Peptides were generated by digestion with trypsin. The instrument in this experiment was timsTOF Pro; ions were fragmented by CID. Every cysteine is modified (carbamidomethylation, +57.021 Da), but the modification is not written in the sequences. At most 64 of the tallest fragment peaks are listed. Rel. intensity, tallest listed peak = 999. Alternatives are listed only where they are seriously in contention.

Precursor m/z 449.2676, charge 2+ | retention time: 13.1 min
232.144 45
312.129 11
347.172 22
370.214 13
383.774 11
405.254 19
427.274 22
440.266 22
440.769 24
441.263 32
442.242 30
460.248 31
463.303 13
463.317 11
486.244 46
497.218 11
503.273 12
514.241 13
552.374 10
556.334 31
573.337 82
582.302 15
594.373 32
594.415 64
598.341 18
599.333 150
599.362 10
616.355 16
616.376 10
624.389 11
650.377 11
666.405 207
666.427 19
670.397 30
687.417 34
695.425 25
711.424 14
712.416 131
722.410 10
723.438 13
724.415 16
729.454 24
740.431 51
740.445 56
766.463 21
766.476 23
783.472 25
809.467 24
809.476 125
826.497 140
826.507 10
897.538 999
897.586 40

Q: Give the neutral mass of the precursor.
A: 896.521 Da [(m/z − 1.00728) × 2].

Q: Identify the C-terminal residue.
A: Arginine, i.e. R.

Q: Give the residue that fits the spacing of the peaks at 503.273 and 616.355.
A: Gap of 113.082 observed, consistent with residue mass 113.084 for leucine or isoleucine (L/I).

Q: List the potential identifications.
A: APLIRDGR, confident, 99%

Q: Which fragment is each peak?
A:
y2 232.144
y3 347.172
precursor-H2O++ 440.266
precursor-H2O++ isotope 440.769
y4-NH3 486.244
y4 503.273
y5-H2O 598.341
y5-NH3 599.333
y5 616.355
b6 666.405
y6-H2O 711.424
y6-NH3 712.416
y6 729.454
y7-NH3 809.467
y7 826.497
precursor 897.538

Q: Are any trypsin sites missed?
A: 1, namely after R5.

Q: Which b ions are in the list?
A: b6.

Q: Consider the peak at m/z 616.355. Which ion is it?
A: Peak at m/z 616.355, assigned y5: the last 5 residues (IRDGR), charge 1+.

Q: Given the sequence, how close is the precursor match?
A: The theoretical m/z is 449.2669, which gives an error of +1.6 ppm.